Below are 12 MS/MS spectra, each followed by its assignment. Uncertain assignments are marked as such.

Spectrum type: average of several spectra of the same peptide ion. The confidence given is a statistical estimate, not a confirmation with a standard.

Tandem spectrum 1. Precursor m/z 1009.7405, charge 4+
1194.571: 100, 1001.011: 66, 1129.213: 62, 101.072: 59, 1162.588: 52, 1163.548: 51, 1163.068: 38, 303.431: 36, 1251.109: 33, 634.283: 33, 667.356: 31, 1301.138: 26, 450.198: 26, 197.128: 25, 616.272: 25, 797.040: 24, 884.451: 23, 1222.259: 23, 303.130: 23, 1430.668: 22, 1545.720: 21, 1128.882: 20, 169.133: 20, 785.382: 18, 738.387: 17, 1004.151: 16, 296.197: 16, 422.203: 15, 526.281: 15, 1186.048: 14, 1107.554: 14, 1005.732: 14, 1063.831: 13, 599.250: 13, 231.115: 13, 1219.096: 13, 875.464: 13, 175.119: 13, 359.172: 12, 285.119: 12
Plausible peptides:
  SSQFTTPVVTEMQVIPVAGHDSM[Oxidation]LM[Oxidation]NLSGAHAPFFTR (highly likely)
Mods: oxidation on M23 and oxidation on M25
Ions assigned: y1 at 175.119; y5 at 667.356; y6 at 738.387; y7 at 875.464; y22^2+ at 1194.571; y23^2+ at 1251.109; y31^3+ at 1128.882; y32^3+ at 1162.588; b3 at 303.130; b4 at 450.198; b29^2+ at 1545.720; y22-NH3^2+ at 1186.048; y23-CH4SO^2+ at 1219.096; b3-H2O at 285.119; b6-H2O at 634.283; a4 at 422.203; int. PVV at 296.197; int. MQV at 359.172; int. PVVTE at 526.281; immonium Q at 101.072; y31^3+ iso1 at 1129.213

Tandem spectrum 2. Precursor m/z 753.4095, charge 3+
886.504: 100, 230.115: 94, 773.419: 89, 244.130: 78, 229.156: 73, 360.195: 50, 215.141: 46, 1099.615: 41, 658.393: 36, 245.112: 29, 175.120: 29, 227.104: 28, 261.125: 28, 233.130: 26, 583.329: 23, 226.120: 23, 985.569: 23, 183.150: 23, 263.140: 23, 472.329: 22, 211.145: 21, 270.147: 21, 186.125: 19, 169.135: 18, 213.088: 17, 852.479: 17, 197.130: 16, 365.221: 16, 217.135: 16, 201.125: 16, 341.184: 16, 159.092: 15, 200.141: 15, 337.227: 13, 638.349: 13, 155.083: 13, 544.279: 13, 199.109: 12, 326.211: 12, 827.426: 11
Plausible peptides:
  STVANAFANLGINVIDADIIAR (highly likely)
Mods: none
Ions assigned: y1 at 175.120; y4 at 472.329; y6 at 658.393; y7 at 773.419; y8 at 886.504; y9 at 985.569; y10 at 1099.615; b6 at 544.279; b3-H2O at 270.147; b4-H2O at 341.184

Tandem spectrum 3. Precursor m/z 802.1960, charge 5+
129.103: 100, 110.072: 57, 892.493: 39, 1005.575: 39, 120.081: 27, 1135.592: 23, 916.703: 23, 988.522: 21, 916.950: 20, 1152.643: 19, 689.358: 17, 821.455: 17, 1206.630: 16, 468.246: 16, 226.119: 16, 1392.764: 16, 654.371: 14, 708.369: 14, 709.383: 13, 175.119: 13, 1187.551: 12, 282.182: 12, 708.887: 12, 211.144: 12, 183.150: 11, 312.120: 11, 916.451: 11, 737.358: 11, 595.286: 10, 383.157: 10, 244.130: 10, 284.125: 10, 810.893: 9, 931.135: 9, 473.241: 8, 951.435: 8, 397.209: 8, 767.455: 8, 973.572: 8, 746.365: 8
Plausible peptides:
  TDKPAFSFQGHPEASPGPHDAAPLFDHFIALIEQYR (about even)
Ions assigned: y1 at 175.119; y4 at 595.286; y5 at 708.369; y6 at 821.455; y7 at 892.493; y8 at 1005.575; y9 at 1152.643; y25^3+ at 931.135; int. PL-CO at 183.150; int. PL at 211.144; int. DK at 244.130; int. APL at 282.182; int. PLFD at 473.241; immonium H at 110.072; immonium F at 120.081

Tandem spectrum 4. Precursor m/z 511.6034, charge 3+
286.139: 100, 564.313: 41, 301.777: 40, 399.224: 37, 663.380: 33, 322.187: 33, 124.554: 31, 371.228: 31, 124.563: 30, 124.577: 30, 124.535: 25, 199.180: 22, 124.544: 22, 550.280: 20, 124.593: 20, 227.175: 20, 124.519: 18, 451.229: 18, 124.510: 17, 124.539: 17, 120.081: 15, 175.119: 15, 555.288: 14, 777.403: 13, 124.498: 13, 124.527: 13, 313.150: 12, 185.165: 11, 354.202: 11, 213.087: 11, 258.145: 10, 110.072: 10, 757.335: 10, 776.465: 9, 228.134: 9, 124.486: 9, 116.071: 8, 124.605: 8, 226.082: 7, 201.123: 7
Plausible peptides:
  STENPDLLVLEFR (almost certain)
Mods: none
Ions assigned: y1 at 175.119; y2 at 322.187; y3 at 451.229; y4 at 564.313; y5 at 663.380; y6 at 776.465; b7 at 757.335; immonium F at 120.081

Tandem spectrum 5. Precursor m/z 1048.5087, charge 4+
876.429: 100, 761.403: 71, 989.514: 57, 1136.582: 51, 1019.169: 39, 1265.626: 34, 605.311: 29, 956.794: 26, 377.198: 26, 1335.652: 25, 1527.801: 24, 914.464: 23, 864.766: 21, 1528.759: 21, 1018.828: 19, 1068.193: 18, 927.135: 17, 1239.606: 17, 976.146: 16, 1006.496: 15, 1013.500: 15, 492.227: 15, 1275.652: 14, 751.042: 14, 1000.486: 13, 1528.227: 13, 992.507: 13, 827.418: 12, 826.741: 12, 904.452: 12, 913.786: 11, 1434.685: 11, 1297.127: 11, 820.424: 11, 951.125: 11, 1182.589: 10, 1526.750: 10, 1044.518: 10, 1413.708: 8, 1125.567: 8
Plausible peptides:
  SVPAIFLDRDGTIN[Deamidated]VDHGYVHEIDNFEFIDGVIDAMR (more likely than not)
  SVPAIFLDRDGTINVDHGYVHEIDN[Deamidated]FEFIDGVIDAMR (less likely)
These differ only in where the modification sits.
Ions assigned, taking the likeliest candidate: y3 at 377.198; y4 at 492.227; y5 at 605.311; y7 at 761.403; y8 at 876.429; y9 at 989.514; y10 at 1136.582; y11 at 1265.626; y13 at 1526.750; y35^3+ at 1335.652; b23^2+ at 1275.652; b25^3+ at 927.135; b26^3+ at 976.146; b27^2+ at 1528.227; b27^3+ at 1019.169; b28^3+ at 1068.193

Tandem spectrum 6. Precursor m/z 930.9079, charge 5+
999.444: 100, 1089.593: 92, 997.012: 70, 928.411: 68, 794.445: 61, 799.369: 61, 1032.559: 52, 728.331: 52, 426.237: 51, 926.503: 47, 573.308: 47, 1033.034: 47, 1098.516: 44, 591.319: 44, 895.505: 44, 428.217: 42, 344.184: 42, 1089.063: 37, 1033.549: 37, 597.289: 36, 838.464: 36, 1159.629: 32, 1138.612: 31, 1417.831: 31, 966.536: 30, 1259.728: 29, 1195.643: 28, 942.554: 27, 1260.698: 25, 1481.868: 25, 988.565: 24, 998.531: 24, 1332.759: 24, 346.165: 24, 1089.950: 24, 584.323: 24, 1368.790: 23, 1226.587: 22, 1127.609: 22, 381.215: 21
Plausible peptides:
  TAAFSLPLLQN[Deamidated]LDPELKAPQILVLAPTRELAVQVAEAMTDFSK (highly likely)
Mods: deamidation on N11
Ions assigned: y3 at 381.215; y5 at 597.289; y6 at 728.331; y7 at 799.369; y8 at 928.411; y9 at 999.444; y10 at 1098.516; y11 at 1226.587; y18^2+ at 997.012; y20^2+ at 1089.063; y21^2+ at 1138.612; y31^3+ at 1127.609; b6 at 591.319; b6-H2O at 573.308; int. QVAE at 428.217

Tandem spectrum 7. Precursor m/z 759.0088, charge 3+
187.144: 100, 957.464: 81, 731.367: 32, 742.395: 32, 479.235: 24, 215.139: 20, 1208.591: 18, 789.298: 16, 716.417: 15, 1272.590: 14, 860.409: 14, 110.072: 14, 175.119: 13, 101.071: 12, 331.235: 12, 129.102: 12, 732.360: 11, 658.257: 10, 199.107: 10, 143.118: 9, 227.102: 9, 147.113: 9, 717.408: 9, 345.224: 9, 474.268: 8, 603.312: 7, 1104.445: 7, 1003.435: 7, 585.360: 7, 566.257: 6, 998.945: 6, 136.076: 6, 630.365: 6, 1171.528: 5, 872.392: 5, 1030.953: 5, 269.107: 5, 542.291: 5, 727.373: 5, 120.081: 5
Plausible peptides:
  TLNENYHMPAM[Oxidation]PEGAEEGIR (almost certain)
Mods: oxidation on M11
Ions assigned: y1 at 175.119; y3 at 345.224; y4 at 474.268; y5 at 603.312; y7 at 731.367; y8 at 860.409; y9 at 957.464; y9^2+ at 479.235; y12 at 1272.590; y18^2+ at 1030.953; b2 at 215.139; b7 at 872.392; b8 at 1003.435; b10 at 1171.528; y12-CH4SO at 1208.591; y18-CH4SO^2+ at 998.945; a2 at 187.144; int. PE-CO at 199.107; int. PE at 227.102; int. HM at 269.107; immonium H at 110.072; immonium Y at 136.076; y7 iso1 at 732.360

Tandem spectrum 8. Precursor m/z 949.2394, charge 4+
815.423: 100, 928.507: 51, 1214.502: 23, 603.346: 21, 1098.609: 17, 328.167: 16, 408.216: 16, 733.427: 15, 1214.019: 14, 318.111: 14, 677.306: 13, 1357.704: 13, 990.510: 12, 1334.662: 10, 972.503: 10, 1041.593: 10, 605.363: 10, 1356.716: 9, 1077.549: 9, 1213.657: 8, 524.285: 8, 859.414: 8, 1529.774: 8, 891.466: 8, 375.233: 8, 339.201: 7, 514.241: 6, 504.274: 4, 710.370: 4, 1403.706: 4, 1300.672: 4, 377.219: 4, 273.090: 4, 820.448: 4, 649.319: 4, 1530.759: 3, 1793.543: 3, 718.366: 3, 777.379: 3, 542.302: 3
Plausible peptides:
  TLPMVWYVPPLSPIQSAADAGELGSN[Deamidated]GILPDVESLR (highly likely)
Mods: deamidation on N26
Ions assigned: y3 at 375.233; y4 at 504.274; y5 at 603.346; y6 at 718.366; y7 at 815.423; y7^2+ at 408.216; y8 at 928.507; y9 at 1041.593; y10 at 1098.609; y11 at 1213.657; y12 at 1300.672; y13 at 1357.704; b5 at 542.302; b8 at 990.510; b5-H2O at 524.285; b6-H2O at 710.370; b8-H2O at 972.503; int. PMV at 328.167; int. PIQ at 339.201; int. PMVW at 514.241; int. PPLSPI at 605.363; int. PMVWY at 677.306

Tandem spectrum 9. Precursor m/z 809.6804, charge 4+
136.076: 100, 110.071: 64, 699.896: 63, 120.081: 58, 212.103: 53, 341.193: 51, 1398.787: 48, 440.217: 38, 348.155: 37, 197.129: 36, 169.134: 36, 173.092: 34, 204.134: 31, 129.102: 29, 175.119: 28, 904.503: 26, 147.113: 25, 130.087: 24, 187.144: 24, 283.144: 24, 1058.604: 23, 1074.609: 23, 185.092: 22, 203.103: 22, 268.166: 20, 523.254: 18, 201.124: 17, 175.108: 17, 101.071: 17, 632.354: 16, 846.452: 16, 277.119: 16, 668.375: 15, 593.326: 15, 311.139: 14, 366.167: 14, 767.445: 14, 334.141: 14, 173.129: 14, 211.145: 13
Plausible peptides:
  TTYFEGVTPNLDTITALPVQGLHVDLVHGK (highly likely)
Mods: none
Ions assigned: y1 at 147.113; y2 at 204.134; y3 at 341.193; y6 at 668.375; y7 at 767.445; y8 at 904.503; y10 at 1074.609; y13 at 1398.787; y13^2+ at 699.896; b2 at 203.103; b3 at 366.167; y1-H2O at 129.102; y1-NH3 at 130.087; y11-NH3^2+ at 593.326; b2-H2O at 185.092; b3-H2O at 348.155; a2 at 175.108; int. PV-CO at 169.134; int. TA at 173.092; int. VT-CO at 173.129; int. PV at 197.129; int. VT at 201.124; int. LP at 211.145; int. PN at 212.103; int. FE at 277.119; int. YF-CO at 283.144; int. YF at 311.139; int. FEG at 334.141; int. PNLD at 440.217; int. PVQGLH at 632.354; immonium Q at 101.071; immonium H at 110.071; immonium F at 120.081; immonium Y at 136.076

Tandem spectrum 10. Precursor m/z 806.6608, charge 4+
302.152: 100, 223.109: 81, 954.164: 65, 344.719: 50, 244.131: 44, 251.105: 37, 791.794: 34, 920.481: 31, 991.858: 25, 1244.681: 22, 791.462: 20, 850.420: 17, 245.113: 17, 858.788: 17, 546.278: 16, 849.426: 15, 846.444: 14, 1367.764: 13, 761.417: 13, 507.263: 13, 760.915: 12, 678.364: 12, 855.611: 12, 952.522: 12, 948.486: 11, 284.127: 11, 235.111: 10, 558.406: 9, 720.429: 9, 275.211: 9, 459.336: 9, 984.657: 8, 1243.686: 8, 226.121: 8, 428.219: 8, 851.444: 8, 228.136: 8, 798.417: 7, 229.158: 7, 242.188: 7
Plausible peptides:
  SYITGEFGHMRLPVDALTMMGLDFPLRR (about even)
Ions assigned: y5^2+ at 344.719; y13^2+ at 760.915; y24^3+ at 920.481; y25^3+ at 954.164; y26^3+ at 991.858; b2 at 251.105; a2 at 223.109; int. MGL at 302.152; y13^2+ iso1 at 761.417

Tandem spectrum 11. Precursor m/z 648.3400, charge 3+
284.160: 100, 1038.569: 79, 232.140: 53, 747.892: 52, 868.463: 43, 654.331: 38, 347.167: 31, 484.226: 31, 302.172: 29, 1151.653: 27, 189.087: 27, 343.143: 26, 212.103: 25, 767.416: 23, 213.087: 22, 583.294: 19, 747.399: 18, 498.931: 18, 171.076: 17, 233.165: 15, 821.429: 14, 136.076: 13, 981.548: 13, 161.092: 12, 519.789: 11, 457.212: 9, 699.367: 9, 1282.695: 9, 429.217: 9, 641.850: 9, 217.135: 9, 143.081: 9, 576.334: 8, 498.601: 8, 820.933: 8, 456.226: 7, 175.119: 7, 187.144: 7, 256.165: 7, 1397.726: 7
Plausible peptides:
  STIFPN[Deamidated]MIGLTIAVHN[Deamidated]GR (almost certain)
Mods: deamidation on N6 and deamidation on N16
Ions assigned: y1 at 175.119; y2 at 232.140; y3 at 347.167; y4 at 484.226; y5 at 583.294; y6 at 654.331; y7 at 767.416; y8 at 868.463; y9 at 981.548; y10 at 1038.569; y10^2+ at 519.789; y11 at 1151.653; y11^2+ at 576.334; y12 at 1282.695; y12^2+ at 641.850; y13 at 1397.726; y13^2+ at 699.367; y14^2+ at 747.892; y15^2+ at 821.429; b2 at 189.087; b3 at 302.172; b2-H2O at 171.076; b3-H2O at 284.160; a2 at 161.092; int. PN[Deamidated] at 213.087; int. PN[Deamidated]MI at 457.212

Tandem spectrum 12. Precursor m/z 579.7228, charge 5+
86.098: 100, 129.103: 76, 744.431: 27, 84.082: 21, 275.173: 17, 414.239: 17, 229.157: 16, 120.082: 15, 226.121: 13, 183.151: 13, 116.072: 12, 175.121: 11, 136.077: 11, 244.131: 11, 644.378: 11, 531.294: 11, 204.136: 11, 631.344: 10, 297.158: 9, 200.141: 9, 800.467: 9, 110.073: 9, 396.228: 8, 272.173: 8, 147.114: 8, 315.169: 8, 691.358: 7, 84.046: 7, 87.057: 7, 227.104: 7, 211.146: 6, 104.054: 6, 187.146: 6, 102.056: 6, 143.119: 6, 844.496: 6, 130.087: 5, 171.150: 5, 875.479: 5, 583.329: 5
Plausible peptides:
  TPHIQNLAVGGVANPINLDGLGVLNLER (about even)
Ions assigned: y1 at 175.121; y4 at 531.294; y5 at 644.378; y7 at 800.467; b6 at 691.358; b8 at 875.479; int. ANPI at 396.228; immonium E-H2O at 84.046; immonium L/I at 86.098; immonium N at 87.057; immonium E at 102.056; immonium H at 110.073

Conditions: organism=Escherichia coli. MS2 fragmentation method: HCD.